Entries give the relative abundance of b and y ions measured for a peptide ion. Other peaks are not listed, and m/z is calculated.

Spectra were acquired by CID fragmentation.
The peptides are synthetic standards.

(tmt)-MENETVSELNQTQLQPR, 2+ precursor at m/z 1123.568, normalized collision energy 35
1974.964; 17 = b15 | 1885.925; 9 = y16 | 1846.905; 9 = b14 |
1756.882; 35 = y15 | 1642.839; 13 = y14 | 1605.763; 4 = b12 |
1513.797; 30 = y13 | 1504.715; 13 = b11 | 1412.749; 43 = y12 |
1376.656; 22 = b10 | 1313.681; 100 = y11 | 1262.614; 61 = b9 |
1226.649; 26 = y10 | 1149.530; 43 = b8 | 1097.606; 78 = y9 |
1020.487; 48 = b7 | 984.522; 26 = y8 | 933.455; 83 = b6 |
870.479; 26 = y7 | 834.386; 70 = b5 | 821.923; 4 = y14^2+ |
742.421; 30 = y6 | 733.339; 61 = b4 | 641.373; 22 = y5 |
613.828; 9 = y10^2+ | 604.296; 30 = b3 | 513.314; 13 = y4 |
490.253; 43 = b2 | 400.230; 4 = y3

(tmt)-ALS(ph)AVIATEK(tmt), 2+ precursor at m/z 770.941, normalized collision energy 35
1240.675; 4 = y9 | 1165.607; 8 = b9 | 1127.591; 14 = y8 |
1036.564; 1 = b8 | 960.593; 100 = y7 | 935.516; 17 = b7 |
889.556; 35 = y6 | 864.479; 44 = b6 | 790.487; 94 = y5 |
751.395; 47 = b5 | 677.403; 93 = y4 | 652.327; 7 = b4 |
620.841; 2 = y9^2+ | 606.366; 35 = y3 | 581.290; 2 = b3 |
505.318; 16 = y2 | 414.291; 30 = b2 | 376.276; 42 = y1 |
301.207; 26 = b1

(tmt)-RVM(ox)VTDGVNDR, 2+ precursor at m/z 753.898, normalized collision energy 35
1332.678; 21 = b10 | 947.518; 63 = b6 | 666.843; 11 = b10^2+ |
561.266; 21 = y10^2+ | 560.279; 100 = y5

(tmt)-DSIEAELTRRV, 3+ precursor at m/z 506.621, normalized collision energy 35
987.520; 1 = b7 | 874.436; 25 = b6 | 745.393; 18 = b5 |
674.356; 73 = b4 | 644.420; 5 = y5 | 622.838; 23 = b9^2+ |
587.333; 18 = y10^2+ | 545.313; 28 = b3 | 543.817; 1 = y9^2+ |
531.336; 1 = y4 | 487.275; 3 = y8^2+ | 432.229; 13 = b2 |
422.754; 100 = y7^2+ | 387.235; 2 = y6^2+ | 345.197; 10 = b1 |
322.714; 34 = y5^2+ | 274.187; 4 = y2 | 215.648; 1 = y3^2+

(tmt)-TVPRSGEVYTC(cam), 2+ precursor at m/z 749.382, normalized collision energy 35
1319.716; 8 = b10 | 1218.668; 28 = b9 | 1167.546; 24 = y10 |
1068.478; 70 = y9 | 1055.605; 22 = b8 | 971.425; 3 = y8 |
956.536; 26 = b7 | 827.494; 3 = b6 | 815.324; 3 = y7 |
770.472; 2 = b5 | 728.292; 35 = y6 | 683.440; 16 = b4 |
660.361; 100 = b10^2+ | 609.838; 58 = b9^2+ | 584.277; 2 = y10^2+ |
542.228; 2 = y4 | 534.743; 2 = y9^2+ | 528.306; 22 = b8^2+ |
527.339; 1 = b3 | 486.216; 1 = y8^2+ | 478.772; 58 = b7^2+ |
443.159; 8 = y3 | 430.286; 32 = b2 | 414.250; 4 = b6^2+ |
385.740; 6 = b5^2+ | 331.218; 22 = b1 | 280.096; 16 = y2